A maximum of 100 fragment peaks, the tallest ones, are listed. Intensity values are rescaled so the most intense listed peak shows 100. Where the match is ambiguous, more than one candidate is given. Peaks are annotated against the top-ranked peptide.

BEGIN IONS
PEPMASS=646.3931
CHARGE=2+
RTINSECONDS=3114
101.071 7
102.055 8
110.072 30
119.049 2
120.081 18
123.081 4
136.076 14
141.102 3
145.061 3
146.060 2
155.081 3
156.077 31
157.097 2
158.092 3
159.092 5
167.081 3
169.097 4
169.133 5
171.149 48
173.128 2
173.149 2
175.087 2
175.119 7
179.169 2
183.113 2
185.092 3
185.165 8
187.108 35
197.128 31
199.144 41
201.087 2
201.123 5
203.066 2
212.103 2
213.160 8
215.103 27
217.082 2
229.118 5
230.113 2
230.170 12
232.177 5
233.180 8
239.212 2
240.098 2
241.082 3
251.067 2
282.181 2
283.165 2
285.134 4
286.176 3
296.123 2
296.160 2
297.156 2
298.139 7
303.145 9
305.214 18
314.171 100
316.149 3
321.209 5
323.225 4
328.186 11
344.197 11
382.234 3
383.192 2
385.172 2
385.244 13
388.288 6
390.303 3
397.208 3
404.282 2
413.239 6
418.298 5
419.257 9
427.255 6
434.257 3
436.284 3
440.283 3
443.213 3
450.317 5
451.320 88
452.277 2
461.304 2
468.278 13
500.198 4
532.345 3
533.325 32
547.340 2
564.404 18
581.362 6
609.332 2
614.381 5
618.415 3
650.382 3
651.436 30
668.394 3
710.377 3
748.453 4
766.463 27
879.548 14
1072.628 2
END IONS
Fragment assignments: {"451.320": "y1", "564.404": "y2", "651.436": "y3", "766.463": "y4", "879.548": "y5", "199.144": "b2", "314.171": "b3", "413.239": "b4", "748.453": "y4-H2O", "296.160": "b3-H2O", "710.377": "b7-H2O", "171.149": "a2", "286.176": "a3", "385.244": "a4", "173.128": "internal SI-CO", "183.113": "internal SI-H2O", "185.165": "internal VL-CO", "187.108": "internal VD-CO", "201.123": "internal SI", "203.066": "internal DS", "213.160": "internal VL", "215.103": "internal VD", "229.118": "internal LD", "298.139": "internal LDS-H2O", "316.149": "internal LDS", "328.186": "internal DVL", "427.255": "internal VDVL", "443.213": "internal DVLD", "305.214": "whole tag"}
Candidate sequences:
- VVDVLDSIK[TMTpro] (99%)
Chemical formula: C52[13C]7H103N11[15N]2O18
Theoretical neutral mass: 1290.7720 Da
Precursor error: -0.2 ppm
Source protein: Carbonic anhydrase 2 (CA2, P00918)
Observed mass: 1290.772 Da

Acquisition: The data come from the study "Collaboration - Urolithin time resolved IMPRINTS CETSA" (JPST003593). Species: Homo sapiens. Sample conditions: strain: HEK293; material: cells; fraction: 8. The digest was prepared with trypsin. Instrument and fragmentation method: Q Exactive, HCD.